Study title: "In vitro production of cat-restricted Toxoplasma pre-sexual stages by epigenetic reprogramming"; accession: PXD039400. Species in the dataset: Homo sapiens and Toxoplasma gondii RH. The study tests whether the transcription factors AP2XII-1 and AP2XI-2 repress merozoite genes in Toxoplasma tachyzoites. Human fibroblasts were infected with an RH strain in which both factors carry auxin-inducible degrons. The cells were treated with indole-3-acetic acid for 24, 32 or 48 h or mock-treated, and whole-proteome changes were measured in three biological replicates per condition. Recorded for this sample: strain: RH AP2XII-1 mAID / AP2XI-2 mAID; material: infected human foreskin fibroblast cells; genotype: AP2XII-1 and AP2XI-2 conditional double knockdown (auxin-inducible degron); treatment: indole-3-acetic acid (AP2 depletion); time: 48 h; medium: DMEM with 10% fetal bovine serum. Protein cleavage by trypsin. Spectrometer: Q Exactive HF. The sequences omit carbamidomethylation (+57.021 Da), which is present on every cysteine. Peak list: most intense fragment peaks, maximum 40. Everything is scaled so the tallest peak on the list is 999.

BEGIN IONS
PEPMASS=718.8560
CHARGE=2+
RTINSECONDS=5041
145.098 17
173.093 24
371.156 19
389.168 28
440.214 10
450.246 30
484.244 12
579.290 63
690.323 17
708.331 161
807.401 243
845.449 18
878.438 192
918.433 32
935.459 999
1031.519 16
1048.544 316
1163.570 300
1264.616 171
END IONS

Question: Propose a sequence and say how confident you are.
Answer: TATDLGAVEEFQR [confident, 99%]

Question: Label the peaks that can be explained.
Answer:
ion	m/z
y8	935.459
y9	1048.544
y10	1163.570
y6	807.401
y7	878.438
y11	1264.616
y5	708.331
y4	579.290
y8-NH3	918.433
y3	450.246
b4	389.168
b2	173.093
b4-H2O	371.156
a2	145.098
y5-H2O	690.323
y9-NH3	1031.519
b5-H2O	484.244

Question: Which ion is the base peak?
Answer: Peak m/z 935.459 -> y8: the last 8 residues (GAVEEFQR), charge 1+.